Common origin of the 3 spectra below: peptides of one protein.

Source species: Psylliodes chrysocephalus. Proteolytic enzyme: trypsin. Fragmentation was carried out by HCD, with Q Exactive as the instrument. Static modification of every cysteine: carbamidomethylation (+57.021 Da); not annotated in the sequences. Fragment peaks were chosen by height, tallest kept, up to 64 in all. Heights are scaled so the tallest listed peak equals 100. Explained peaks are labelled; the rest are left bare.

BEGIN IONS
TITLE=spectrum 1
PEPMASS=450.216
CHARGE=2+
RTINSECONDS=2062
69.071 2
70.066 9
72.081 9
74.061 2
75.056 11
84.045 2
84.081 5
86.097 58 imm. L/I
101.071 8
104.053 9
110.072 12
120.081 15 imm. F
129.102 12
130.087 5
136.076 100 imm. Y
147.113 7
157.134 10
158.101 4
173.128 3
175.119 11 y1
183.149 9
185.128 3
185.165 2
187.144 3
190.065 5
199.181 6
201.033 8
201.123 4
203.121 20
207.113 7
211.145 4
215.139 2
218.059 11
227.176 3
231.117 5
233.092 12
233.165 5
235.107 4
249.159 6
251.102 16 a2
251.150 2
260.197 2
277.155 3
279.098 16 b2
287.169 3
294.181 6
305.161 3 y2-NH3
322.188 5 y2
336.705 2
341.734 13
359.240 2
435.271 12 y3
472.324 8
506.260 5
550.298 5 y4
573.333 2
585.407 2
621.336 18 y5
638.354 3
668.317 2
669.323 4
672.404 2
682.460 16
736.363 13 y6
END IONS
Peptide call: YDADIFR
Confidence: high, 99%
Another precursor seems to contribute: GCPILALR (2+), giving b2 218.059, y3 359.240, y4 472.324, y5 585.407, y6 682.460

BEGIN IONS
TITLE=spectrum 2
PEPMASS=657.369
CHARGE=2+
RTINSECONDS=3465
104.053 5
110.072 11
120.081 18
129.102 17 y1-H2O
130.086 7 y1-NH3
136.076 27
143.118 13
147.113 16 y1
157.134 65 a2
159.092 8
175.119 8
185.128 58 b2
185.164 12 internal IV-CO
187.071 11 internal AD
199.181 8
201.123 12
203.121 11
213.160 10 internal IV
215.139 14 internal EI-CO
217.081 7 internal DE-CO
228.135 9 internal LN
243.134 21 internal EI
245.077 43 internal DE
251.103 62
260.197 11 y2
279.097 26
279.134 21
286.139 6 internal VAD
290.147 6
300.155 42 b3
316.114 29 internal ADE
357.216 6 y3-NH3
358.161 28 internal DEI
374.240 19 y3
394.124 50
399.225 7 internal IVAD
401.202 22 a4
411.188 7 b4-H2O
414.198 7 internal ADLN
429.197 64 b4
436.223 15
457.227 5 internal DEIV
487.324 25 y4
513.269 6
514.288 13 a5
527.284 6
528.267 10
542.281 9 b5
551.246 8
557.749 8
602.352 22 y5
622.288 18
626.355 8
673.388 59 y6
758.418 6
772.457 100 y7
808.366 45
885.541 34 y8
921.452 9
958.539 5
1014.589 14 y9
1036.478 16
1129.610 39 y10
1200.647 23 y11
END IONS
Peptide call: IADEIVADLNLK
Confidence: high, 99%

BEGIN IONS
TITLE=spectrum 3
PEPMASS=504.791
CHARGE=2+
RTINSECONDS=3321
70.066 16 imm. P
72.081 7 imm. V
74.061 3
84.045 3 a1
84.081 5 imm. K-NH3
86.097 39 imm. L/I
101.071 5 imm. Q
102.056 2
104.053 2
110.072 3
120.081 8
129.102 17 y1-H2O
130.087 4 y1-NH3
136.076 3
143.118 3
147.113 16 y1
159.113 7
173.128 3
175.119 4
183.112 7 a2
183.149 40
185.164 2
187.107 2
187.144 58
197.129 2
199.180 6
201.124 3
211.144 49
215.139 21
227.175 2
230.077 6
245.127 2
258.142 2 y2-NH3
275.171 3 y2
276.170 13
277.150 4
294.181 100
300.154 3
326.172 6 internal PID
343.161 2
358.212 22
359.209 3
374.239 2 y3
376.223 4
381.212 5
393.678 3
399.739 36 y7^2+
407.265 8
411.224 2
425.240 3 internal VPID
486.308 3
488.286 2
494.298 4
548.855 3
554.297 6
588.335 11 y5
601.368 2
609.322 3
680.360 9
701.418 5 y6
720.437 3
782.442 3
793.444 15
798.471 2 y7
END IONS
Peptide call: (-17.03)-QVPIDVVQK
Confidence: fairly high, 90%
Another precursor seems to contribute: TLLADLSFK (2+), giving b2 215.139, y2 294.181, y3 381.212, y4 494.298, y5 609.322, y6 680.360, y7 793.444

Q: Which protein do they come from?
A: GMP synthase (glutamine-hydrolyzing) (PSYICH_LOCUS12116, A0A9P0D1R1).

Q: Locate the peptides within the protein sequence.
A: YDADIFR (83-89), IADEIVADLNLK (340-351), QVPIDVVQK (649-657).

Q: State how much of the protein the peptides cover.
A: 28 of its 686 residues (4%).